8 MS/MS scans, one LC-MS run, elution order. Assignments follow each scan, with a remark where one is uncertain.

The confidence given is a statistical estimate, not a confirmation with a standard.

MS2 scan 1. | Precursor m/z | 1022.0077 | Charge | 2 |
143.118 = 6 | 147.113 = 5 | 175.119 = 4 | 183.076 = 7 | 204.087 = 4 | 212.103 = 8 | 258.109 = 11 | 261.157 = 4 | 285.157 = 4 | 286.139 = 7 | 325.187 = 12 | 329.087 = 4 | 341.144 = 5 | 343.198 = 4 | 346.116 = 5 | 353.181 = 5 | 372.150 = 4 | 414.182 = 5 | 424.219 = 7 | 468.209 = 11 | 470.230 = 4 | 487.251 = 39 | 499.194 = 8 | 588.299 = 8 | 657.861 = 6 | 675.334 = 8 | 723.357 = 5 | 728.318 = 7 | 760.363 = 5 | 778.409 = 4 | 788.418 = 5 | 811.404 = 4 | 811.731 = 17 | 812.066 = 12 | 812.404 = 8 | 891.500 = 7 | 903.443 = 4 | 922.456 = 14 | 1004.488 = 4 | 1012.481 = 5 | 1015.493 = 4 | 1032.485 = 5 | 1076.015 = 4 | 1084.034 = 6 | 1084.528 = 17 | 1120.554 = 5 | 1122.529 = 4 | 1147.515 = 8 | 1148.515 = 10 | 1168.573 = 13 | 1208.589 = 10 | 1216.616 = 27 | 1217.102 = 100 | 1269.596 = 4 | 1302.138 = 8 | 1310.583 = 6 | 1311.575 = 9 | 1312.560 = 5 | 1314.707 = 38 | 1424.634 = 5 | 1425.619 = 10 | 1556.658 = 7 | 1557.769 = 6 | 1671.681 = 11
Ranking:
1. AENGLNEPPVVGQEAIYNK isolated at M+1 [0.80]
Labelled peaks: 147.113 (y1), 183.076 (b2-H2O), 261.157 (y2), 372.150 (b4), 424.219 (y3), 468.209 (b5-NH3), 657.861 (y12(2+)), 728.318 (b7), 922.456 (y8), 1004.488 (b10-NH3), 1120.554 (b11), 1314.707 (y12), 1557.769 (y14)

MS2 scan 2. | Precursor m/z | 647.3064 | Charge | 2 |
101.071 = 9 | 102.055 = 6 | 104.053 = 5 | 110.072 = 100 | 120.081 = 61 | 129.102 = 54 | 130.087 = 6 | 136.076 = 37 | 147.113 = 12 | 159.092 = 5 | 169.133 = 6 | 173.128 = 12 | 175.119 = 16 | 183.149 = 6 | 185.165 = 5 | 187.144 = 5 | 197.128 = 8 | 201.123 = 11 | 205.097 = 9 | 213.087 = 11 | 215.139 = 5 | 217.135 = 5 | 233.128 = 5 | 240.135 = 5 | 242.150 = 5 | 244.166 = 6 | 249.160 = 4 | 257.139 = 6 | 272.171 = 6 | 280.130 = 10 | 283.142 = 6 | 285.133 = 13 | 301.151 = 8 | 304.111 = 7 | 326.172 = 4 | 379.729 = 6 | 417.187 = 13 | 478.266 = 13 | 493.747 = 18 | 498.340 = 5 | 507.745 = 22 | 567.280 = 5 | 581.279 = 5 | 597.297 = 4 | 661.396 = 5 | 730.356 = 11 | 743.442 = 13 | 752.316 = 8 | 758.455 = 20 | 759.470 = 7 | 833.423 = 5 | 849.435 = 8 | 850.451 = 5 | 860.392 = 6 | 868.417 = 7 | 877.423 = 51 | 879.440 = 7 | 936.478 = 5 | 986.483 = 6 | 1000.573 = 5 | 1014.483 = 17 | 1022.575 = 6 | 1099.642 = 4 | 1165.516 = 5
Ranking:
1. KGDQLGMFHFGG [0.99]
Matched intensity: 49%; Peptide ends: one end was not made by the enzyme; Order taken from the database: G2-D3, Q4-L5, G6-M7
Labelled peaks: 101.071 (immonium Q), 104.053 (immonium M), 110.072 (immonium H), 120.081 (immonium F), 205.097 (internal FG), 242.150 (internal QL), 257.139 (internal FH-CO), 280.130 (y3), 283.142 (b3-H2O), 285.133 (internal FH), 301.151 (b3), 417.187 (y4), 507.745 (b9(2+)), 581.279 (b10(2+)), 730.356 (b7), 752.316 (y7), 860.392 (b8-NH3), 877.423 (b8), 986.483 (a9), 1014.483 (b9), 1165.516 (y11)

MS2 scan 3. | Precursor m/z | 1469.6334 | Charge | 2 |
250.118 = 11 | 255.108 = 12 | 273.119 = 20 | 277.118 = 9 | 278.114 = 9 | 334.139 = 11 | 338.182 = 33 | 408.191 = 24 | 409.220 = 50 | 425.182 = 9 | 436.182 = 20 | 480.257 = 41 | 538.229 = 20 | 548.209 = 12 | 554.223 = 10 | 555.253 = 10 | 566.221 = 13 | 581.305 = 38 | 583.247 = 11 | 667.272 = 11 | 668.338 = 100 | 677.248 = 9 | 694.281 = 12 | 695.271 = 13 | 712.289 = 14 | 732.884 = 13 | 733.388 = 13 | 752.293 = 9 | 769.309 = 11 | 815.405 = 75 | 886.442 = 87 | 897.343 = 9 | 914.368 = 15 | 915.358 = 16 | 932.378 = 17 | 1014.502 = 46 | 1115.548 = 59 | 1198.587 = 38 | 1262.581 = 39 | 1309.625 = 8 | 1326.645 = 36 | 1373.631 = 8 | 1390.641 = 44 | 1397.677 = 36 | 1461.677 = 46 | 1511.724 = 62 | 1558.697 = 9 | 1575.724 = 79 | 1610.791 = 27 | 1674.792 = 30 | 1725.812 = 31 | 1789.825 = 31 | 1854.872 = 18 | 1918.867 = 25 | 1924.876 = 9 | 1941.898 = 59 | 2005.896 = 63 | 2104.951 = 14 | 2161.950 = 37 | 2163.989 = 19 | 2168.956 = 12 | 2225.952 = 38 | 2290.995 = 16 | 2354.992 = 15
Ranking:
1. GTNYFEGYSEDVNAQM(+15.99)TQAFSTAAYR isolated at M+1 [0.99]
Matched intensity: 86%; Protein match: Peroxidase (PMEA_00003783, A0AAU9WDK4); Residues: 485-510; Order taken from the database: G1-N3, Y25-R26
Labelled peaks: 250.118 (internal NY-CO), 255.108 (b3-H2O), 273.119 (b3), 277.118 (internal FE), 278.114 (internal NY), 334.139 (internal FEG), 338.182 (y2), 408.191 (a4), 409.220 (y3), 425.182 (internal NYF), 436.182 (b4), 480.257 (y4), 554.223 (internal NYFE), 555.253 (a5), 566.221 (b5-NH3), 581.305 (y5), 583.247 (b5), 668.338 (y6), 694.281 (b6-H2O), 695.271 (b6-NH3), 712.289 (b6), 752.293 (b7-NH3), 769.309 (b7), 815.405 (y7), 886.442 (y8), 914.368 (b8-H2O), 915.358 (b8-NH3), 932.378 (b8), 1014.502 (y9), 1115.548 (y10), 1198.587 (y11-CH4SO), 1262.581 (y11), 1326.645 (y12-CH4SO), 1390.641 (y12), 1397.677 (y13-CH4SO), 1461.677 (y13), 1511.724 (y14-CH4SO), 1558.697 (y14-NH3), 1575.724 (y14), 1610.791 (y15-CH4SO), 1674.792 (y15), 1725.812 (y16-CH4SO), 1789.825 (y16), 1854.872 (y17-CH4SO), 1918.867 (y17), 1941.898 (y18-CH4SO), 2005.896 (y18), 2104.951 (y19-CH4SO), 2168.956 (y19)

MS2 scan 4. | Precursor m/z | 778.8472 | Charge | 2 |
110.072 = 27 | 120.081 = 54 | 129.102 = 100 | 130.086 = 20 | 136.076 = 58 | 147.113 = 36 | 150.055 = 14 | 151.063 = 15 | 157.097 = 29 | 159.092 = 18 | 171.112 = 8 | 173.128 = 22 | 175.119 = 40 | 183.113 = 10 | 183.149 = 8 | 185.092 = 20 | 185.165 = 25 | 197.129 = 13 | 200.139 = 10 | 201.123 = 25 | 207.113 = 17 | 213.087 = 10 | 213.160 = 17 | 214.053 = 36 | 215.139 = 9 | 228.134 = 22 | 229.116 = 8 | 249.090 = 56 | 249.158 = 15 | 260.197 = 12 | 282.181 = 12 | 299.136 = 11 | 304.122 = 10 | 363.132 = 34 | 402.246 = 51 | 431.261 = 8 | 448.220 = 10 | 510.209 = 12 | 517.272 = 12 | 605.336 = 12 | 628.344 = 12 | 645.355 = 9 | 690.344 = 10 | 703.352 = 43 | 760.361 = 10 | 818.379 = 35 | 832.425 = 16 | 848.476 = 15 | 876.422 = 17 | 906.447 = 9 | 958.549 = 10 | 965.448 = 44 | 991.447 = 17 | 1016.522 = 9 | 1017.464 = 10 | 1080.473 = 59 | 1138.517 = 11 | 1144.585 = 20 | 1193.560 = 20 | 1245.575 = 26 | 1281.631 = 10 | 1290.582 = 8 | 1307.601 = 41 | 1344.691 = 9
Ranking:
1. TM(+15.99)NLDFDWDGAVR isolated at M+1 [0.99]
Matched intensity: 41%; Order taken from the database: T1-M2, G10-V12
Labelled peaks: 120.081 (immonium F), 159.092 (immonium W), 175.119 (y1), 185.092 (b2-CH4SO), 228.134 (internal GAV), 249.090 (b2), 299.136 (b3-CH4SO), 363.132 (b3), 402.246 (y4), 517.272 (y5), 703.352 (y6), 818.379 (y7), 965.448 (y8), 1080.473 (y9), 1193.560 (y10), 1290.582 (y11-NH3), 1307.601 (y11)

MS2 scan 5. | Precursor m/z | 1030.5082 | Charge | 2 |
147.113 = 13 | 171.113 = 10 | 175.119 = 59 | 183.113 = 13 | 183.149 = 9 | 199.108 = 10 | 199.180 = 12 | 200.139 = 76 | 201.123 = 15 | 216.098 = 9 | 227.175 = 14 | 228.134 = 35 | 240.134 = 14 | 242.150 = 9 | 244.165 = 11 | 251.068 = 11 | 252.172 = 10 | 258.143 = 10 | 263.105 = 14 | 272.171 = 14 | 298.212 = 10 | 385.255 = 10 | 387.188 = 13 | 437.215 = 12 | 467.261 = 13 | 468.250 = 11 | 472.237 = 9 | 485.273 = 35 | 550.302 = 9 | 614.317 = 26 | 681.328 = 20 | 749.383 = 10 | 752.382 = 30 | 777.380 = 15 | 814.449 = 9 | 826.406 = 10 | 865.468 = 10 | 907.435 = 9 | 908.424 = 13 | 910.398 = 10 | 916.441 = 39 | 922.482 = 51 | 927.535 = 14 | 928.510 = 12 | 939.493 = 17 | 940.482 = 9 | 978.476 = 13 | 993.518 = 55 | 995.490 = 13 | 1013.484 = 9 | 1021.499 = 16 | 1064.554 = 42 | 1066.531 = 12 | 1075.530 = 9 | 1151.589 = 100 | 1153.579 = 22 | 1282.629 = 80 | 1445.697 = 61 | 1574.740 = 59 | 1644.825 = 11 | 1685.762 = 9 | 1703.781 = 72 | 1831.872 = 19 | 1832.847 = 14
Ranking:
1. NIKEEYMSAAGLAMLFDR isolated at M+1 [0.99]
Matched intensity: 73%; Protein match: EF-hand domain-containing protein (pdam_00003990, A0A3M6TE70); Residues: 428-445; Order taken from the database: N1-I2, A13-M14, F16-D17
Labelled peaks: 171.113 (internal GL), 175.119 (y1), 200.139 (a2), 228.134 (b2), 240.134 (internal KE-H2O), 242.150 (internal AGL), 258.143 (internal KE), 263.105 (internal FD), 387.188 (internal KEE), 437.215 (y3), 467.261 (b4-H2O), 468.250 (b4-NH3), 485.273 (b4), 550.302 (y4), 614.317 (b5), 749.383 (a6), 752.382 (y6), 777.380 (b6), 865.468 (y7), 907.435 (y16-H2O(2+)), 908.424 (b7), 916.441 (y16(2+)), 922.482 (y8), 993.518 (y9), 1021.499 (p-NH3(2+)), 1064.554 (y10), 1151.589 (y11), 1282.629 (y12), 1445.697 (y13), 1574.740 (y14), 1685.762 (y15-H2O), 1703.781 (y15), 1831.872 (y16)

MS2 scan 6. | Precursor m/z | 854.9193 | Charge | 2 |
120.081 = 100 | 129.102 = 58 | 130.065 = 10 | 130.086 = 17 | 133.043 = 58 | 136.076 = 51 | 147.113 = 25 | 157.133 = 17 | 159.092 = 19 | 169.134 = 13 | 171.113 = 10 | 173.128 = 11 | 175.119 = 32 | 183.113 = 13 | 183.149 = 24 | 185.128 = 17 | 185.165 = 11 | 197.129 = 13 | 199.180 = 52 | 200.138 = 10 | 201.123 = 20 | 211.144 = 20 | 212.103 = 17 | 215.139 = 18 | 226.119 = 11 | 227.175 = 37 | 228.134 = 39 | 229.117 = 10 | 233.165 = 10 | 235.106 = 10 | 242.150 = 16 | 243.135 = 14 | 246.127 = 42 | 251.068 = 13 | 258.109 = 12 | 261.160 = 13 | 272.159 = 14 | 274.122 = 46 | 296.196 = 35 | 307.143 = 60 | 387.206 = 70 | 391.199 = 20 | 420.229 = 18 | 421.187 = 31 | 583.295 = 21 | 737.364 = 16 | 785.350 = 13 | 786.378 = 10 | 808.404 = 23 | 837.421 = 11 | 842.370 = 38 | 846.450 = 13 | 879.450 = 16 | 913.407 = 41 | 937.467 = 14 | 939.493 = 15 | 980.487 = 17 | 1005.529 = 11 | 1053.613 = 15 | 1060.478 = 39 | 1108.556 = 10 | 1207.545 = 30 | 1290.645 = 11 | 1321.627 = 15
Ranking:
1. LLC(+57.02)LFFAGSDYIC(+57.02)K isolated at M+2 [0.99]
Matched intensity: 49%; Protein match: Secreted protein (PMEA_00013613, A0AAU9WY24); Residues: 38-51; Order taken from the database: S9-D10
Labelled peaks: 120.081 (immonium F), 129.102 (y1-H2O), 130.086 (y1-NH3), 133.043 (immonium C(cam)), 136.076 (immonium Y), 147.113 (y1), 199.180 (a2), 227.175 (b2), 307.143 (y2), 387.206 (b3), 420.229 (y3), 421.187 (internal C(+57.02)LF), 583.295 (y4), 785.350 (y6), 842.370 (y7), 913.407 (y8), 1060.478 (y9), 1207.545 (y10)

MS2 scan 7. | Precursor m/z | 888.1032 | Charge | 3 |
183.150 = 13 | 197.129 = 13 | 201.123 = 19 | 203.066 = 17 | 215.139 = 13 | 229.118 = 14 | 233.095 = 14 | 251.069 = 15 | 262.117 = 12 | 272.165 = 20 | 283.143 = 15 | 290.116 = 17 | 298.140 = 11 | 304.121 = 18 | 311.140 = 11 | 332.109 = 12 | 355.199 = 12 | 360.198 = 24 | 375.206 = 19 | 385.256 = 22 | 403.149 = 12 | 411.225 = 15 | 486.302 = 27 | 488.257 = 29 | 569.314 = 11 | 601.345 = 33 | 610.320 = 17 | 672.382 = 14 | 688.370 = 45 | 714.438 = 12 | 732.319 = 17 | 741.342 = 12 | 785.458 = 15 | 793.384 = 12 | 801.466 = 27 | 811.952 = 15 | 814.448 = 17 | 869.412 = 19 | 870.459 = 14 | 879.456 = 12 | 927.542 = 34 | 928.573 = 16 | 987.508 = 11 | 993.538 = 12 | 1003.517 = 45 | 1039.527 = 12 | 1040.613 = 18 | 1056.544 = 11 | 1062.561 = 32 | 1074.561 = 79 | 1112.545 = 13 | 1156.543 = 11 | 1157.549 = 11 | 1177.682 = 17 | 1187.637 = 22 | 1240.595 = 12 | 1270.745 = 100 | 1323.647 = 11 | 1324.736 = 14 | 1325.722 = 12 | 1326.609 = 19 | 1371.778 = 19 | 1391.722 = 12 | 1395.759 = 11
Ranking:
1. YFNPDYQIDLGFIADSSLLQGQR isolated at M+2 [0.80]
2. YFN(+0.98)PDYQIDLGFIADSSLLQGQR isolated at M+1 [0.15]
Protein match: Uncharacterized protein (pdam_00011689, A0A3M6URF6); Residues: 1318-1340
Labelled peaks (top candidate): 283.143 (a2), 311.140 (b2), 360.198 (y3), 488.257 (y4), 601.345 (y5), 714.438 (y6), 732.319 (internal PDYQID), 801.466 (y7), 1003.517 (y9), 1056.544 (y10-H2O), 1074.561 (y10), 1187.637 (y11), 1240.595 (y22-NH3(2+)), 1326.609 (b11), 1391.722 (y13)

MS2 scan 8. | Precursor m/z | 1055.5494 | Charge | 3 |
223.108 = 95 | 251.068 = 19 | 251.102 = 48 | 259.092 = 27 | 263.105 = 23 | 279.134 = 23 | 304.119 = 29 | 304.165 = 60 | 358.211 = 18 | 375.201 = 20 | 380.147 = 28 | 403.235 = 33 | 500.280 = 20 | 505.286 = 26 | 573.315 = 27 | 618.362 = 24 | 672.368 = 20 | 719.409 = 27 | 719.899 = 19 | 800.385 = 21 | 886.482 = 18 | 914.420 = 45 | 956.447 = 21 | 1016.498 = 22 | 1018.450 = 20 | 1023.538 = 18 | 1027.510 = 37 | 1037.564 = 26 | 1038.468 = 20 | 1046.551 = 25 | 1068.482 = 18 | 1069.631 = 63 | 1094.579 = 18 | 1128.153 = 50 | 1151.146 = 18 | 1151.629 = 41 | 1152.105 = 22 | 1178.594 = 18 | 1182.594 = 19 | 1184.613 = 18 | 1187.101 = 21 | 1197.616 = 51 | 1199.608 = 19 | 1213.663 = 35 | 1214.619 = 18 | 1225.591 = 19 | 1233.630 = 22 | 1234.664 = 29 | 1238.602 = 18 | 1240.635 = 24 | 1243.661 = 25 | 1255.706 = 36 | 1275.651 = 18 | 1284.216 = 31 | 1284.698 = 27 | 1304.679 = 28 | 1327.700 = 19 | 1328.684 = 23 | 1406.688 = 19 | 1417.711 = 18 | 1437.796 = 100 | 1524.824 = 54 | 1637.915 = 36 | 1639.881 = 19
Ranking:
1. SYEESGPGTPIFFILSPGVDPLKDVEALGK isolated at M+2 [0.90]
Matched intensity: 34%; Protein match: AAA+ ATPase domain-containing protein (PMEA_00018071, A0AAU9X6J9); Residues: 3868-3897; Order taken from the database: S1-Y2, E4-S5, P7-T9, P10-I14, P17-D20, P21-K30
Labelled peaks: 223.108 (a2), 251.102 (b2), 358.211 (internal PIF), 380.147 (b3), 500.280 (y5-NH3), 505.286 (internal PIFF), 719.409 (y14(2+)), 1069.631 (y10), 1128.153 (y21(2+)), 1255.706 (y24(2+)), 1284.216 (y25(2+)), 1437.796 (y14), 1524.824 (y15), 1637.915 (y16)

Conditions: Sampled organism(s): Pocillopora acuta. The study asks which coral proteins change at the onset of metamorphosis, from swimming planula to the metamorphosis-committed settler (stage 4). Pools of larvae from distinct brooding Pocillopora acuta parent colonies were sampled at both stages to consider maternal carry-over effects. Conditions of this sample: material: whole larvae (pool of 10); time: stage 4 settler. enzyme=trypsin. Fragmentation was carried out by HCD, with Q Exactive HF as the instrument.